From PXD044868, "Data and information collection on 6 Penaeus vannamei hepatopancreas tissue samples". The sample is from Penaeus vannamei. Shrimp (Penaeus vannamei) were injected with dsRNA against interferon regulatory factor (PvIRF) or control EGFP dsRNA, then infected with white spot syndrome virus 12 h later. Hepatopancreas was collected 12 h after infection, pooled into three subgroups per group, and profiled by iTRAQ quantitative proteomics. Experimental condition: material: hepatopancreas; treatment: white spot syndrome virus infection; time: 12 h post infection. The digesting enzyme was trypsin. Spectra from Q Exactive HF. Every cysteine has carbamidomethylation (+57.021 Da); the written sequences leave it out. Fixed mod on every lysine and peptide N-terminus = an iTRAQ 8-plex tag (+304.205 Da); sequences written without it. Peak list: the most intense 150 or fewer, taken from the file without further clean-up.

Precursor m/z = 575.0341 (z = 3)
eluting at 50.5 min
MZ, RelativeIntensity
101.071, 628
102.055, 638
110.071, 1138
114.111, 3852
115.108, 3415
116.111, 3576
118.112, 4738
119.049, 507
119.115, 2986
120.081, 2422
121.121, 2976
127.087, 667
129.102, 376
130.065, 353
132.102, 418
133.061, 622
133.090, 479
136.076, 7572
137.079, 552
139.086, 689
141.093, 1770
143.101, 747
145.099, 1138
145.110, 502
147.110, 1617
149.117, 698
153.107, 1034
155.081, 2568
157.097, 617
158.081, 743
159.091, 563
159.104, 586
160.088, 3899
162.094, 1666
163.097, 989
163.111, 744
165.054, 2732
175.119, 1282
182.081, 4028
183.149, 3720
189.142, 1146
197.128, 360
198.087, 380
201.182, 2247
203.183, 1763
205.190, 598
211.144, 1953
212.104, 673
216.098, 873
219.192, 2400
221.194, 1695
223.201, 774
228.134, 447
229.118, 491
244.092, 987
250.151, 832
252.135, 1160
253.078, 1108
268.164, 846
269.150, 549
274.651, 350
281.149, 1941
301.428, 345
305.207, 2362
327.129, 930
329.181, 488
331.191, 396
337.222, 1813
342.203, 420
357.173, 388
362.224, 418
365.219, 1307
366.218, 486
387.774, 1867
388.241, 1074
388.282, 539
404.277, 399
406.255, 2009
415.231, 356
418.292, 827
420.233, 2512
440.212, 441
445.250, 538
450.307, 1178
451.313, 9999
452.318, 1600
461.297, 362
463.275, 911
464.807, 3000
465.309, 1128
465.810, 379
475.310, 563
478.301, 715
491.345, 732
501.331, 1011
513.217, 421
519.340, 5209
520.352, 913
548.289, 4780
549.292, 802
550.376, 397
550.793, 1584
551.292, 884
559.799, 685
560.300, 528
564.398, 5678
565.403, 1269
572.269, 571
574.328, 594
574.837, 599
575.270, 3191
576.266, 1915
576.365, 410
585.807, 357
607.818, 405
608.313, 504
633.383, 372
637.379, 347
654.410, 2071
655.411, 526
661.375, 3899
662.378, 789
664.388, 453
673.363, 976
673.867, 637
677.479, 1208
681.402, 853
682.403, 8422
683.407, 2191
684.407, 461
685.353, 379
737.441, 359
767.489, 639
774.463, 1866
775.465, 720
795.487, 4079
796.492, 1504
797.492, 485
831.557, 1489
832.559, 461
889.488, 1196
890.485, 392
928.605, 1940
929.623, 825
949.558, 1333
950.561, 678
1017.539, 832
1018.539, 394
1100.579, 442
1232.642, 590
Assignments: 451.313 [y1], 564.398 [y2], 677.479 [y3], 387.774 [y4++], 831.557 [y5], 928.605 [y6], 464.807 [y6++], 406.255 [b1], 519.340 [b2], 682.403 [b3], 795.487 [b4], 949.558 [b6], 501.331 [b2-H2O], 664.388 [b3-H2O], 491.345 [a2], 654.410 [a3], 767.489 [a4], 268.164 [internal LPG], 478.301 [internal PGPLL], 136.076 [Y immonium], 305.207 [whole tag], 114.111 [reporter ion], 115.108 [reporter ion], 116.111 [reporter ion], 118.112 [reporter ion], 119.115 [reporter ion], 121.121 [reporter ion], 137.079 [Y immonium isotope], 452.318 [y1 isotope], 465.309 [y6++ isotope], 465.810 [y6++ 2nd isotope], 565.403 [y2 isotope], 655.411 [a3 isotope], 683.407 [b3 isotope], 684.407 [b3 2nd isotope], 796.492 [b4 isotope], 797.492 [b4 2nd isotope], 832.559 [y5 isotope], 950.561 [b6 isotope]
Interpretation: TLYLPGPLLK
Estimated confidence: secure, 99%
Could also be: none
Calculated monoisotopic mass: 1722.0905 Da
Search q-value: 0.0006
Protein match: Beta-galactosidase (C7M84_012111, A0A3R7PF85)
Residues: 442-451
Species: Penaeus vannamei
Residues the ladder does not order: none